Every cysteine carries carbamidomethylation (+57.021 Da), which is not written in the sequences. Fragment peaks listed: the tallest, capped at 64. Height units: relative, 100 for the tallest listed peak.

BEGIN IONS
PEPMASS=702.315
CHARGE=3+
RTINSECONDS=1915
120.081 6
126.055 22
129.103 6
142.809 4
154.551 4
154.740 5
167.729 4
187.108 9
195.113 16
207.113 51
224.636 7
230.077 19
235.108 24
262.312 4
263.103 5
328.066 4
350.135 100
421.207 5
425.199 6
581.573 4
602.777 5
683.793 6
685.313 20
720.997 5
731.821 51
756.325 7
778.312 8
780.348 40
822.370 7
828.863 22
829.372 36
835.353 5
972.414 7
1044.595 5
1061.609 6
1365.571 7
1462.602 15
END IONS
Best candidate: SFDVPPPPMEADHPYYDK, probability 99%
Theoretical neutral mass: 2103.9248 Da | Bonds covered: 9 of 17 | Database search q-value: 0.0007 | Protein: Phosphoglycerate mutase (PGAM2, A0ABQ8TTT6) | Neutral mass: 2103.923 Da | Stretches of unproven order: S1-F2, P8-D12, P14-Y15, Y16-K18
Matched peaks:
425.199: y3+ +YDK
685.313: y5+ +PY
822.370: y6+ +H
1365.571: y11+
1462.602: y12+ +P
731.821: y12++
780.348: y13++ +P
828.863: y14++ +P
235.108: b2+ +SF
350.135: b3+ +D
129.103: y1-H2O+
207.113: a2+
195.113: PP internal
263.103: FD internal
120.081: imm F

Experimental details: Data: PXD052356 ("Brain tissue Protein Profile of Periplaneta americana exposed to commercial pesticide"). Sample organism: Periplaneta americana. Brain lysate in urea/thiourea buffer, TCEP/DTT reduction, trypsin digestion, desalting; EASY-nLC 1200 with PepMap C18 50 cm column, 60 min gradient; Q Exactive Plus Orbitrap, m/z 350-2000. Sample conditions: material: brain tissue; treatment: commercial pesticide (Laxman Rekha). The proteins were cleaved with trypsin. Precursors were fragmented using HCD.